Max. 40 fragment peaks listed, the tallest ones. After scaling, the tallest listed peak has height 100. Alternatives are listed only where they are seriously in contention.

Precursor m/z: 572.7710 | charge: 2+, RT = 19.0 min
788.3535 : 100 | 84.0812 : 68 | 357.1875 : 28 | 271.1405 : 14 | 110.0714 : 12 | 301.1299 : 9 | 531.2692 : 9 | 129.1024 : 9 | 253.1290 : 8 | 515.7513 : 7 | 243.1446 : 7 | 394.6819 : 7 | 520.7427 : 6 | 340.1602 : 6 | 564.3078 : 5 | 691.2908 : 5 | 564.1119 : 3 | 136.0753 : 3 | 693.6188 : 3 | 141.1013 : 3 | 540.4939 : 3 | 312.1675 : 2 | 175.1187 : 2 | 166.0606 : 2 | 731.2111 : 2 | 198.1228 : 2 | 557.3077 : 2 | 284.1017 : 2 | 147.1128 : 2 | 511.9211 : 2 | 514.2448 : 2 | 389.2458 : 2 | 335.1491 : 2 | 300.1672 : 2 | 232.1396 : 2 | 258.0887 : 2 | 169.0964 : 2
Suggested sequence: NK(gg)PC(cam)PVC(cam)R (secure, 99%)
Mods: a diglycine remnant of ubiquitin on K2, carbamidomethylation on C4 and carbamidomethylation on C7
Elemental formula: C45H77N17O14S2
Calculated mass: 1143.5277 Da
Precursor error: -0.2 ppm
Share of listed intensity explained: 48%
Bond coverage: 5 of 7
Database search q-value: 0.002
Source protein: E3 ubiquitin-protein ligase Mdm2 (Mdm2, P23804)
Protein's organism: Mus musculus
Peak annotations:
- 788.3535: y(6)
- 357.1875: b(2)
- 531.2692: y(4)
- 515.7513: y(7)(2+)
- 394.6819: y(6)(2+)
- 340.1602: b(2)-NH3
- 175.1187: y(1)
- 514.2448: y(4)-NH3
- 335.1491: y(2)
- 258.0887: int PC(cam)

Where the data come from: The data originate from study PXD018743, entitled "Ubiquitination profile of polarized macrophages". This sample is of Mus musculus origin. Urea lysis, DTT reduction, iodoacetamide alkylation, trypsin digestion, C18 desalting, K-ε-GG antibody enrichment (PTMScan); nanoLC on 30 cm C18 column, Q Exactive Plus data-dependent top 10, positive mode. Proteins were subjected to digestion with trypsin. Fragmentation: HCD.